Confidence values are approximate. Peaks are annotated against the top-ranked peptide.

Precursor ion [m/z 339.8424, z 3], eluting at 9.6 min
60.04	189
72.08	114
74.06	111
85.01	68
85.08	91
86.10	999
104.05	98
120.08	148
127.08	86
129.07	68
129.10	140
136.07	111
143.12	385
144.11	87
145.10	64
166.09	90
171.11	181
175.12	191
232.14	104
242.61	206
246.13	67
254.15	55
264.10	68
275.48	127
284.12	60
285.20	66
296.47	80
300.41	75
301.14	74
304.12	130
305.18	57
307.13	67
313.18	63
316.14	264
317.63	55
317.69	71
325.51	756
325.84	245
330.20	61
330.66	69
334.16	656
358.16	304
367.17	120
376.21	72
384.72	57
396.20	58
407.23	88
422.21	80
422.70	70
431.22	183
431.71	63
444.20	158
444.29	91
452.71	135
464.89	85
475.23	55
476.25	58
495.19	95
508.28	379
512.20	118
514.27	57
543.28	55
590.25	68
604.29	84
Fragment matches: 175.12: y1, 475.23: y3, 604.29: y4, 452.71: y7^2, 543.28: b5, 422.21: b7^2, 358.16: y5-17^2, 444.20: y7-17^2, 334.16: precursor-17^3, 86.10: immonium L/I, 136.07: immonium Y
Proposed peptides: {"ITAQEHYR": "85%", "another sequence or form": "15%"}
Elemental formula: C44H68N14O14 | Error: +1.4 ppm | Explained intensity: 31% | Cleavages seen: 4 of 7 | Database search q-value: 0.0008 | Protein match: acetyl-CoA carboxytransferase (L484_017321, W9RSQ3) | Protein positions: 512-519 | Stretches of unproven order: T2-Q4, H6-Y7

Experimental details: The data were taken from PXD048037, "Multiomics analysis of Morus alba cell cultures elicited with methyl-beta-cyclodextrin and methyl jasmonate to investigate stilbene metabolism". Sample species: Morus alba. Sample conditions: material: suspension culture cells; extract: total protein, phenol extraction, tryptic digest. The digesting enzyme was trypsin. Acquisition details: instrument 6550 iFunnel Q-TOF LC/MS, fragmentation CID.